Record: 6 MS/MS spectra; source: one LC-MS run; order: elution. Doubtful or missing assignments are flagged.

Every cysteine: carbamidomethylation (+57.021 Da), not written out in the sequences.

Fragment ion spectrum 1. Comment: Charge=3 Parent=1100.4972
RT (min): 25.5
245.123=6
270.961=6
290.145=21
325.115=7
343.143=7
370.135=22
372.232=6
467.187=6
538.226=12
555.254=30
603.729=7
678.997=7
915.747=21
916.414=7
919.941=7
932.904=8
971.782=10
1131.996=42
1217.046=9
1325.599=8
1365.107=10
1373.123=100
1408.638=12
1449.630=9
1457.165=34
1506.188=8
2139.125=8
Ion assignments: 290.145 (y(2) +DR); 916.414 (y(8)); 932.904 (y(18) 2+); 1131.996 (y(22) 2+); 1217.046 (y(24) 2+ +AV); 1373.123 (y(28) 2+); 1408.638 (y(29) 2+ +A); 1457.165 (y(30) 2+ +P); 555.254 (b(7)); 370.135 (b(5)-NH3); 467.187 (b(6)-NH3); 538.226 (b(7)-NH3)
Assignment: SGGANPAPGSAAVPVSN[Deamidated]NTSNSSPSSSGNRSPN[Deamidated]DR
How sure: 0.40
Could also be: something else [0.60]

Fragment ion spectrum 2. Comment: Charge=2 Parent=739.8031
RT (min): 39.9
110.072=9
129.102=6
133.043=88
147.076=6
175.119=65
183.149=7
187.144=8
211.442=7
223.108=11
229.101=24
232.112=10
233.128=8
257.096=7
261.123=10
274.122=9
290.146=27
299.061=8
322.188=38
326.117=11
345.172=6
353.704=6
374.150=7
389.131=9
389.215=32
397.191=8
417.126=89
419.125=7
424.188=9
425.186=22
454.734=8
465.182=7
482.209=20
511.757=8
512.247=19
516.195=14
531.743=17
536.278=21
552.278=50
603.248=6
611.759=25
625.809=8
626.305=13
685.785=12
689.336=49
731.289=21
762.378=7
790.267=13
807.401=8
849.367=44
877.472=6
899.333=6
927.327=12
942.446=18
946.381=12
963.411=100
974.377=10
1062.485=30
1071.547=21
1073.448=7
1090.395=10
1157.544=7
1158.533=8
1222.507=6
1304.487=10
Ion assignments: no ion series assigned
Assignment: no confident match

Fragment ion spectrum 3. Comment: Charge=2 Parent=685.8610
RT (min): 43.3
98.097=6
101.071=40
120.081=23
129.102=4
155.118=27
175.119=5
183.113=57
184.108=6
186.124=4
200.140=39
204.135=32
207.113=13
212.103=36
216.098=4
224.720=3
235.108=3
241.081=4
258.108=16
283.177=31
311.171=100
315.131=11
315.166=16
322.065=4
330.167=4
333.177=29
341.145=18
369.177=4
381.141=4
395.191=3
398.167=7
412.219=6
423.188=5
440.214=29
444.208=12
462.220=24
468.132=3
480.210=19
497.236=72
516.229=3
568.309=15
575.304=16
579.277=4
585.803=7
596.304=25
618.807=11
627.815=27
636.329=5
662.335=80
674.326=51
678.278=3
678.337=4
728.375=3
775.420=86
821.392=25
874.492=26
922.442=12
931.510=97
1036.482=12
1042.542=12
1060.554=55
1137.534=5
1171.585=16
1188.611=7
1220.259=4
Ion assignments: 204.135 (y(2) +GK); 333.177 (y(3) +E); 462.220 (y(4) +E); 575.304 (y(5) +L); 662.335 (y(6) +S); 775.420 (y(7) +I); 874.492 (y(8) +V); 931.510 (y(9) +G); 1060.554 (y(10) +E); 1188.611 (y(11) +Q); 183.113 (b(2) +[Delta:H(2)C(2)]-VG); 311.171 (b(3) +Q); 440.214 (b(4) +E); 497.236 (b(5) +G); 596.304 (b(6) +V); 129.102 (y(1)-H2O); 186.124 (y(2)-H2O); 315.166 (y(3)-H2O); 444.208 (y(4)-H2O); 1042.542 (y(10)-H2O); 1171.585 (y(11)-NH3); 585.803 (y(11)-H2O 2+); 423.188 (b(4)-NH3); 480.210 (b(5)-NH3); 579.277 (b(6)-NH3); 98.097 (a(1)); 155.118 (a(2)); 283.177 (a(3)); 412.219 (a(4)); 568.309 (a(6)); 258.108 (internal QE); 315.131 (internal GQE); 330.167 (internal SLE); 101.071 (imm(Q))
Assignment: [Delta:H(2)C(2)]-VGQEGVISLEEGK
How sure: 0.75
Could also be: something else [0.25]

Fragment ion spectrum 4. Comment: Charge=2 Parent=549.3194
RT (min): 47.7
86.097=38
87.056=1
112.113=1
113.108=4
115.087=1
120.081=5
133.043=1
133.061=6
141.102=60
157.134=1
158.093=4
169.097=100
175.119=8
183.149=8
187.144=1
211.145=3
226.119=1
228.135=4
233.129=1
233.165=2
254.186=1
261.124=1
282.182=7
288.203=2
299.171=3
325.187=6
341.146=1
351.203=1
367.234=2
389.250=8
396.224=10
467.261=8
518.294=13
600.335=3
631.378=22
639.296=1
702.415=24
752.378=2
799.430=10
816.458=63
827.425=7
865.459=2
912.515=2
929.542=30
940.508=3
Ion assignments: 175.119 (y(1) +R); 288.203 (y(2) +L); 389.250 (y(3) +T); 518.294 (y(4) +E); 631.378 (y(5) +L); 702.415 (y(6) +A); 816.458 (y(7) +N); 929.542 (y(8) +I); 169.097 (b(2) +[Delta:H(2)C(2)]-AA); 282.182 (b(3) +I); 396.224 (b(4) +N); 467.261 (b(5) +A); 158.093 (y(1)-NH3); 799.430 (y(7)-NH3); 912.515 (y(8)-NH3); 141.102 (a(2)); 254.186 (a(3)); 228.135 (internal IN); 299.171 (internal AIN); 86.097 (imm(L/I)); 87.056 (imm(N))
Assignment: [Delta:H(2)C(2)]-AAINALETLR
How sure: 0.85
Could also be: something else [0.15]
Error: +0.2 ppm | Bond coverage: 8 of 9 | Protein: Small ribosomal subunit protein uS5 (rpsE, P73304)

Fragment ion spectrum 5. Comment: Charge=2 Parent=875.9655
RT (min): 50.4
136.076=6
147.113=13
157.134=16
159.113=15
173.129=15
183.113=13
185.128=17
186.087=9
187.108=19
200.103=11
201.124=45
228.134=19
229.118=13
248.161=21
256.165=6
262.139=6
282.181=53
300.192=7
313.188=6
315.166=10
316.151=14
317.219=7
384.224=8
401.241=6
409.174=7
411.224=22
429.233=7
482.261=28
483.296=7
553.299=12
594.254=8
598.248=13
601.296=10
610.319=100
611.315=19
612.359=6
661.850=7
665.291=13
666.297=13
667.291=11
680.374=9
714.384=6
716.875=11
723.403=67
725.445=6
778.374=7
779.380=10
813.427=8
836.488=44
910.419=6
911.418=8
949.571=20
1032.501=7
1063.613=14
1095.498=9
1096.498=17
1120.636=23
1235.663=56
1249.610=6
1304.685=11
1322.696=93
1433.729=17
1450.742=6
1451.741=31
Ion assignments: 147.113 (y(1) +K); 248.161 (y(2) +T); 411.224 (y(3) +Y); 482.261 (y(4) +A); 553.299 (y(5) +A); 610.319 (y(6) +G); 723.403 (y(7) +I); 836.488 (y(8) +L); 949.571 (y(9) +L); 1063.613 (y(10) +N); 1120.636 (y(11) +G); 1235.663 (y(12) +N[Deamidated]); 1322.696 (y(13) +S); 661.850 (y(13) 2+); 1451.741 (y(14) +Q[Deamidated]); 201.124 (b(2) +IS); 300.192 (b(3) +V); 429.233 (b(4) +Q[Deamidated]); 1304.685 (y(13)-H2O); 1433.729 (y(14)-H2O); 183.113 (b(2)-H2O); 282.181 (b(3)-H2O); 173.129 (a(2)); 401.241 (a(4)); 159.113 (internal SV-CO); 187.108 (internal SV); 200.103 (internal GAA); 228.134 (internal NL); 229.118 (internal VQ[Deamidated]); 313.188 (internal IGAA); 316.151 (internal SVQ[Deamidated]); 136.076 (imm(Y))
Assignment: ISVQ[Deamidated]SN[Deamidated]GNLLIGAAYTK
How sure: 0.99
Molecular formula: C77H127N19O27 | Error: +0.9 ppm | Bond coverage: 15 of 16 | Protein: Sll0822 protein (sll0822, Q55432)

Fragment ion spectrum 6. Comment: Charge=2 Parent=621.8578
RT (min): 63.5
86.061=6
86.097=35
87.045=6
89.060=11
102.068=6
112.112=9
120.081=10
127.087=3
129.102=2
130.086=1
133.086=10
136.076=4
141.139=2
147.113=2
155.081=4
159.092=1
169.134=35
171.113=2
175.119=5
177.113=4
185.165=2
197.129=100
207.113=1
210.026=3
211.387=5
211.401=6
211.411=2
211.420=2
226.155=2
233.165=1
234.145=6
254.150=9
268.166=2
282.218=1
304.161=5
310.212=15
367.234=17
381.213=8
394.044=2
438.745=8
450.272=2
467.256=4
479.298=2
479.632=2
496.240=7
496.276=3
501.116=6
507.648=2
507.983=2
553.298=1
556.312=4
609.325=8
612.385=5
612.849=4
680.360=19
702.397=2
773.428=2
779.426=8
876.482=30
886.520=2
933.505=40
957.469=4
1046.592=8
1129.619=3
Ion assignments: 147.113 (y(1) +K); 234.145 (y(2) +S); 381.213 (y(3) +F); 496.240 (y(4) +D); 609.325 (y(5) +L); 680.360 (y(6) +A); 779.426 (y(7) +V); 876.482 (y(8) +P); 438.745 (y(8) 2+); 933.505 (y(9) +G); 467.256 (y(9) 2+); 1046.592 (y(10) +L); 197.129 (b(2) +[Delta:H(2)C(2)]-IG); 310.212 (b(3) +L); 367.234 (b(4) +G); 129.102 (y(1)-H2O); 130.086 (y(1)-NH3); 112.112 (a(1)); 169.134 (a(2)); 282.218 (a(3)); 612.849 (p-H2O 2+); 127.087 (internal GP-CO); 155.081 (internal GP); 171.113 (internal GL); 254.150 (internal GPV); 268.166 (internal LGP); 496.276 (internal PVALD); 86.097 (imm(L/I)); 120.081 (imm(F))
Assignment: [Delta:H(2)C(2)]-IGLGPVALDFSK
How sure: 0.85
Could also be: something else [0.15]
Error: -0.7 ppm | Bond coverage: 10 of 11 | Protein: Sll0272 protein (sll0272, P74394)

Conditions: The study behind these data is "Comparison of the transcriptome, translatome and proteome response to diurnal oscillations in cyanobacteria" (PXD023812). Sample: Synechocystis sp. PCC 6803 substr. GT-I. Proteins were subjected to digestion with trypsin. Spectra were recorded on Q Exactive HF using HCD fragmentation.